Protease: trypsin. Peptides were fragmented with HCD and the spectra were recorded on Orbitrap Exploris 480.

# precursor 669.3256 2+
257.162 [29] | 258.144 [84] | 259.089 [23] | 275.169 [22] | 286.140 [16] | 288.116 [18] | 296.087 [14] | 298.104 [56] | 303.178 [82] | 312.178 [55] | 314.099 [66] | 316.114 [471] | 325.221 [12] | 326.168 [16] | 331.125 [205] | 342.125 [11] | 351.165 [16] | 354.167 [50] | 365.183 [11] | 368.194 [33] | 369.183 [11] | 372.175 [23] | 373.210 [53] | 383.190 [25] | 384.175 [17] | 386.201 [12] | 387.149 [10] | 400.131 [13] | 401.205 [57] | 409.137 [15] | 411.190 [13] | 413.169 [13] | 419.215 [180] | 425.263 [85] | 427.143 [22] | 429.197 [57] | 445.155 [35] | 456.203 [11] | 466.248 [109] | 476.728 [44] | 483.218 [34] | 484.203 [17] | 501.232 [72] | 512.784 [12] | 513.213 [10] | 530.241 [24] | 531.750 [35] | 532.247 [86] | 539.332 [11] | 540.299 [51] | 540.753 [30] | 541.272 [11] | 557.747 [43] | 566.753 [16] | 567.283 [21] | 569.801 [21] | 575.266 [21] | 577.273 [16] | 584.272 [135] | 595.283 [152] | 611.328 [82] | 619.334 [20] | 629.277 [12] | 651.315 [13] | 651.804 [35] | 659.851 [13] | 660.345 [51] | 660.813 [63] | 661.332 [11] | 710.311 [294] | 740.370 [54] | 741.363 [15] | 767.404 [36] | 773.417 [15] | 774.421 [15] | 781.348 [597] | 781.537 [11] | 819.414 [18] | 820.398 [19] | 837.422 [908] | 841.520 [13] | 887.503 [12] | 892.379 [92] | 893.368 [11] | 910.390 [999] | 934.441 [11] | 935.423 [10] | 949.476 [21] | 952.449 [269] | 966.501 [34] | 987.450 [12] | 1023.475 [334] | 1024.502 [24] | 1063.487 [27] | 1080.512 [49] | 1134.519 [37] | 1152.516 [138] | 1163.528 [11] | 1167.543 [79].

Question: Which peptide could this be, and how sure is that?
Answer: {"GLSQDPEADLHR": "99%"}

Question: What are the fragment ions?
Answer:
- 258.144: b3
- 312.178: y2
- 331.125: internal-SQD
- 368.194: b4-H2O
- 369.183: b4-NH3
- 386.201: b4
- 413.169: internal-DPEA
- 419.215: y7(2+)
- 425.263: y3
- 476.728: y8(2+)
- 483.218: b5-H2O
- 484.203: b5-NH3
- 501.232: b5
- 531.750: y9-H2O(2+)
- 532.247: y9-NH3(2+)
- 540.753: y9(2+)
- 575.266: y10-H2O(2+)
- 584.272: y10(2+)
- 611.328: y5
- 660.813: parent-NH3(2+)
- 710.311: b7-NH3
- 740.370: y6
- 781.348: b8-NH3
- 819.414: y7-H2O
- 820.398: y7-NH3
- 837.422: y7
- 934.441: y8-H2O
- 935.423: y8-NH3
- 952.449: y8
- 1063.487: y9-NH3
- 1080.512: y9
- 1163.528: b11
- 1167.543: y10
Likely co-fragmented peptide: GEEIEADEYGAR/2 at m/z 669.80, with y3 303.178, b3 316.114, b4 429.197, y5 595.283, b6 629.277, y8 910.390, y9 1023.475, y10 1152.516